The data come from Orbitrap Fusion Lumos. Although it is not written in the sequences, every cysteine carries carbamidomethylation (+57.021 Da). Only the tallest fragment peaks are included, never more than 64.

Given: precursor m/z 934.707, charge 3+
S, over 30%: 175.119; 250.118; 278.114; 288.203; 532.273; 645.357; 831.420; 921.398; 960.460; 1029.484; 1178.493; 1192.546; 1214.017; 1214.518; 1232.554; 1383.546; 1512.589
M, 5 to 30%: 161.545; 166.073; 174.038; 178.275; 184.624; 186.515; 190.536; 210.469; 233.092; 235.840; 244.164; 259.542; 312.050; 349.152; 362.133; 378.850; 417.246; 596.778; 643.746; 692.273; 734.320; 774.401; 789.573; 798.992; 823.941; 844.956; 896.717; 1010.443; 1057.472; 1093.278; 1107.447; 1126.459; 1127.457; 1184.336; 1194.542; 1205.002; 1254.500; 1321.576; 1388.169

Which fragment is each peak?
y1	175.12
a2	250.12
b2	278.11
y2	288.20
b3	349.15
y3	417.25
y4	532.27
y10-H3PO4++	596.78
y5	645.36
b12++	692.27
b7	734.32
y6	774.40
y7	831.42
y15-H3PO4++	921.40
y8	960.46
b9	1010.44
y9-H3PO4	1029.48
b10-H2O	1107.45
y9	1127.46
y20-H3PO4++	1178.49
y10-H3PO4	1192.55
y21-H3PO4++	1214.02
y21-H3PO4++ iso1	1214.52
b11	1254.50
b12	1383.55
b13	1512.59

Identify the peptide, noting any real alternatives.
NYAGGRDEFDEEEYS[Phospho]EGELDEIR [very strong]

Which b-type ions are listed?
b2, b3, b7, b9, b11, b12 and b13.

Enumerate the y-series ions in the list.
y1, y2, y3, y4, y5, y6, y7, y8 and y9.

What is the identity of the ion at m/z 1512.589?
You are looking at b13 at m/z 1512.589, which corresponds to the first 13 residues (NYAGGRDEFDEEE), charge 1+.